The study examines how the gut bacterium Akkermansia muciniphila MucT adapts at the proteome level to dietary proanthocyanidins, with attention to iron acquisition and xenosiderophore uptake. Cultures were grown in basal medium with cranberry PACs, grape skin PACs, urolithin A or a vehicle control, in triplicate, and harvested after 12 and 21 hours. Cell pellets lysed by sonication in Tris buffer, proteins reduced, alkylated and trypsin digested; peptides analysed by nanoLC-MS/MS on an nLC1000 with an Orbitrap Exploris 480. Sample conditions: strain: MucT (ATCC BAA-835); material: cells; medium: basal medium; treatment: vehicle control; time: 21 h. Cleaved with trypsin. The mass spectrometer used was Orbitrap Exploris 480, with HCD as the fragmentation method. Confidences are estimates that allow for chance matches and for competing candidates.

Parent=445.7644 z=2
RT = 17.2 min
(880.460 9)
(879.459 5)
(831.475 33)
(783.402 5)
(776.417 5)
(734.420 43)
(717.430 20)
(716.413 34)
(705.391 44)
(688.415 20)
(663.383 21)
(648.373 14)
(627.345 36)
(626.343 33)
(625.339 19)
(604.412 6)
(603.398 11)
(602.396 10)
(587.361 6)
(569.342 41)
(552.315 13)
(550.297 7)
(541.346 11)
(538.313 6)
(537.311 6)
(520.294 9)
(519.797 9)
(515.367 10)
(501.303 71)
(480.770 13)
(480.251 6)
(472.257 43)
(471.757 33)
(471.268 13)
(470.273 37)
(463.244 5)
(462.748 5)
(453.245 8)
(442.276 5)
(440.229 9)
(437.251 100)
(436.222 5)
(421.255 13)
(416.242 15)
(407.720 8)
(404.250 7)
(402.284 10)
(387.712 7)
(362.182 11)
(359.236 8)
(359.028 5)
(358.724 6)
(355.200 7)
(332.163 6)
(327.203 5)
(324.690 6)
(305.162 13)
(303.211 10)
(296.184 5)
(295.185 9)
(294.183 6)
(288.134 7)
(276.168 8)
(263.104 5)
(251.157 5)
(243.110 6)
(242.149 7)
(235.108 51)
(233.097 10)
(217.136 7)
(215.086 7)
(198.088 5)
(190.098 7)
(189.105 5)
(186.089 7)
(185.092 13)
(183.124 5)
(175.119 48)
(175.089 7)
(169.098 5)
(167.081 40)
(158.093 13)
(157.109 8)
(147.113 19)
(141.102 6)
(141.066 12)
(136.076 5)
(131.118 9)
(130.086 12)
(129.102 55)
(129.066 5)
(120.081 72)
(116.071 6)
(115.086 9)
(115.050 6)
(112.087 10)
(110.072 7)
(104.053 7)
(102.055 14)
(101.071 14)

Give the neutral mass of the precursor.
Evaluating 2 × (m/z − 1.00728) gives 889.514 Da.

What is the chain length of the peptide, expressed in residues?
Residue count: 7.

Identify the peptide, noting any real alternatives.
RALEVFR 99%

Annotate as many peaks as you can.
102.055 [E immonium] | 112.087 [R-NH3 immonium] | 120.081 [F immonium] | 157.109 [y1-H2O+] | 158.093 [y1-NH3+] | 175.119 [y1+] | 276.168 [b5-H2O++] | 305.162 [y2-NH3+] | 421.255 [y3+] | 437.251 [p-NH3++] | 442.276 [a4+] | 453.245 [b4-NH3+] | 470.273 [b4+] | 541.346 [a5+] | 550.297 [y4+] | 552.315 [b5-NH3+] | 569.342 [b5+] | 663.383 [y5+] | 688.415 [a6+] | 716.413 [b6+] | 734.420 [y6+]
Likely interfering peptide: GGAGFPTGVK, charge 2, m/z 445.74; its peaks: 115.050 [b2+] | 147.113 [y1+] | 186.089 [b3+] | 243.110 [b4+] | 404.250 [y4+] | 501.303 [y5+] | 648.373 [y6+] | 705.391 [y7+]